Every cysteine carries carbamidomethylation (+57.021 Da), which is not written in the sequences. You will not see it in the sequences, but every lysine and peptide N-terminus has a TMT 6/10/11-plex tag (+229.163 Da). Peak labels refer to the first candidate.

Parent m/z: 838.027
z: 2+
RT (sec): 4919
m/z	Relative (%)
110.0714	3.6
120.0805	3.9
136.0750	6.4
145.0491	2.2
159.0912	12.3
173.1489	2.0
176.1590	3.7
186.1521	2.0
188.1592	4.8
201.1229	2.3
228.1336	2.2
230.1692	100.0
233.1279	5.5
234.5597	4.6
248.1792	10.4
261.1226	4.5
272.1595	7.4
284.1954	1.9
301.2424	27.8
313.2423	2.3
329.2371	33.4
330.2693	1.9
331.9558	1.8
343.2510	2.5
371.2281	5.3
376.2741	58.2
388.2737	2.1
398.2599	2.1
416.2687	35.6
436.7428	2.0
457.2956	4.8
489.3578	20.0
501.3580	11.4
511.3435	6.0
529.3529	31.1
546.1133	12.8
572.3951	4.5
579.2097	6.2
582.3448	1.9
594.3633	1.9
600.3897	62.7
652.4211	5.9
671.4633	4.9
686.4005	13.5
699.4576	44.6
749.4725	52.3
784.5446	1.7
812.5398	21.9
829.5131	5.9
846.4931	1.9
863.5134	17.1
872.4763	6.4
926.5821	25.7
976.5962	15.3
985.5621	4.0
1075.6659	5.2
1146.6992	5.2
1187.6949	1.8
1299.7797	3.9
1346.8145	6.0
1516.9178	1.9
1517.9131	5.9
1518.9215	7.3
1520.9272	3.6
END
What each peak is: 376.2741 y1 | 489.3578 y2 | 652.4211 y3 | 749.4725 y4 | 863.5134 y5 | 976.5962 y6 | 1075.6659 y7 | 1146.6992 y8 | 1346.8145 y10 | 329.2371 b1 | 416.2687 b2 | 529.3529 b3 | 600.3897 b4 | 699.4576 b5 | 812.5398 b6 | 926.5821 b7 | 1299.7797 b10 | 846.4931 y5-NH3 | 398.2599 b2-H2O | 511.3435 b3-H2O | 301.2424 a1 | 388.2737 a2 | 501.3580 a3 | 572.3951 a4 | 671.4633 a5 | 784.5446 a6 | 829.5131 p-NH3^2 | 201.1229 int SL | 228.1336 int LN | 233.1279 int PY-CO | 261.1226 int PY | 272.1595 int SLA | 284.1954 int LAV | 371.2281 int SLAV | 136.0750 imm. Y | 230.1692 intact tag
Hits: {"VSLAVLNPYIK": "high, 99%"}
Modified residues: only the fixed ones; Chemical formula: C74[13C]8H137N15[15N]2O19; Calculated mass: 1674.0486 Da; Matched intensity: 83%; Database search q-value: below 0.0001; Protein match: ATP synthase peripheral stalk subunit OSCP, mitochondrial (Atp5po, Q9DB20); Residues: 74-84; Order taken from the database: none

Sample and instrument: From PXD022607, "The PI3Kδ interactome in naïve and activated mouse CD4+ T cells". Material from Mus musculus was analysed. Sample details: material: CD4+ T cell blasts; extract: streptavidin affinity purification; mixed: p110δ-AviTag vs control pull-down, unstimulated vs TCR-stimulated. Proteins were cut into peptides with trypsin. Acquired on Q Exactive Plus with HCD.